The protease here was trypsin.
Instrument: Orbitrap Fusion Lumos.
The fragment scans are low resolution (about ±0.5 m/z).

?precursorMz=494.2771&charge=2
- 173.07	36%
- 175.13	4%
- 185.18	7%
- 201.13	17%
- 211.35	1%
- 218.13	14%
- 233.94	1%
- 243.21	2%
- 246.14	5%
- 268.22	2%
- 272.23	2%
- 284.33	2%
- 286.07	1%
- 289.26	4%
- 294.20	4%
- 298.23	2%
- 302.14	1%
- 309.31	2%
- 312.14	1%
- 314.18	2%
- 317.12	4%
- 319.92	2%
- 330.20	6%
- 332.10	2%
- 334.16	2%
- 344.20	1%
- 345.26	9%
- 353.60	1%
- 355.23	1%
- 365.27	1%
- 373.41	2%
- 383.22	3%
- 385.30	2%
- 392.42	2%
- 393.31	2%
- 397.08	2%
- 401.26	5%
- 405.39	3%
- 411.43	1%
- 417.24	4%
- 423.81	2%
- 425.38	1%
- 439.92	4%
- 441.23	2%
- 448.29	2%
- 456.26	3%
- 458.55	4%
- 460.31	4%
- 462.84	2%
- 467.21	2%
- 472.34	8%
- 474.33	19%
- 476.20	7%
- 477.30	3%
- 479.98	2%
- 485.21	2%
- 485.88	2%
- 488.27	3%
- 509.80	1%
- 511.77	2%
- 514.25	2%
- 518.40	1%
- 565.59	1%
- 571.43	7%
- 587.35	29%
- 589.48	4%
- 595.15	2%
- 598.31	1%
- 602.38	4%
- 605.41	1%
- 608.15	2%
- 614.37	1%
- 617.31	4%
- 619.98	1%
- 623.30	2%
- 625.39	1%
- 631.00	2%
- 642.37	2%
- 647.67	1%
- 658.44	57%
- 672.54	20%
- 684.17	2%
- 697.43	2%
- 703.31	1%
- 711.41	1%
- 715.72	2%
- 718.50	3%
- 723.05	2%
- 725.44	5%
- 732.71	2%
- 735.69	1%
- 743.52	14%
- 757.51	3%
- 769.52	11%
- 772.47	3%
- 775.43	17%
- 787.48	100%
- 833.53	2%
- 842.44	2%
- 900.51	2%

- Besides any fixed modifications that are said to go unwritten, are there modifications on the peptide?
  No reportable modification.

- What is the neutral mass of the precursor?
  The expression (m/z − 1.00728) × 2 evaluates to 986.540 Da.

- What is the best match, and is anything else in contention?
  SLEALEVAR
Probability: 0.99

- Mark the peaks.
  173.07: a2
175.13: y1
201.13: b2
246.14: y2
294.20: y5++
330.20: b3
345.26: y3
383.22: b4-H2O
401.26: b4
456.26: y4-H2O
474.33: y4
587.35: y5
658.44: y6
769.52: y7-H2O
787.48: y7

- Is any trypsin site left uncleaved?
  No site was missed.

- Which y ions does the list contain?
  y1, y2, y3, y4, y5, y6 and y7.